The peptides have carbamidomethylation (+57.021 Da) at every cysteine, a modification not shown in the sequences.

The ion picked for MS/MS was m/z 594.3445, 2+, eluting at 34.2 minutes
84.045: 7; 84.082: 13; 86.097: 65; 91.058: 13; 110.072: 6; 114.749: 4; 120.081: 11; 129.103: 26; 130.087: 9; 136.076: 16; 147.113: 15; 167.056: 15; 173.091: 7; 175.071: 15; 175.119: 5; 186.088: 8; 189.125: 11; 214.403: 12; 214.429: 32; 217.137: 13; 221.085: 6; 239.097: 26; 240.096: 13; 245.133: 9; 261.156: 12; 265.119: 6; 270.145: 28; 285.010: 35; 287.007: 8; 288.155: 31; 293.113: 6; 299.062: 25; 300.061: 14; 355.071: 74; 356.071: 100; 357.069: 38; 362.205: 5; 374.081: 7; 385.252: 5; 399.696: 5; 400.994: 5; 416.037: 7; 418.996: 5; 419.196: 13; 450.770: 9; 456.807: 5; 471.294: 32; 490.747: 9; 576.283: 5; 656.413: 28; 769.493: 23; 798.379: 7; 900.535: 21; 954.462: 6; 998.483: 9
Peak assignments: 147.113: y1, 261.156: y2, 471.294: y4, 656.413: y6, 769.493: y7, 385.252: y7^2, 900.535: y8, 450.770: y8^2, 175.071: b2, 288.155: b3, 419.196: b4, 129.103: y1-18, 130.087: y1-17, 270.145: b3-18, 84.082: K-17 immonium, 86.097: L/I immonium
Leading candidate: SSIMIGKPLNK
Probability: 0.99
Error: +0.1 ppm
Intensity explained: 37%
Organism: Saccharomyces cerevisiae
Precursor neutral mass: 1186.674 Da

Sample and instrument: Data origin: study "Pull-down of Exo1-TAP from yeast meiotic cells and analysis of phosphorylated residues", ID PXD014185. Sample: Saccharomyces cerevisiae. The sample: strain: VBD2070; material: meiotic cells; genotype: ndt80 deletion, Exo1-TAP, inducible CDC5; treatment: CDC5 induction; time: 8 h 15 min in meiosis (1 h 15 min after CDC5 induction); medium: sporulation medium; extract: Exo1-TAP pull-down, excised gel band. Protein digestion was performed with trypsin. Fragmentation by HCD; spectra measured on Q Exactive HF-X.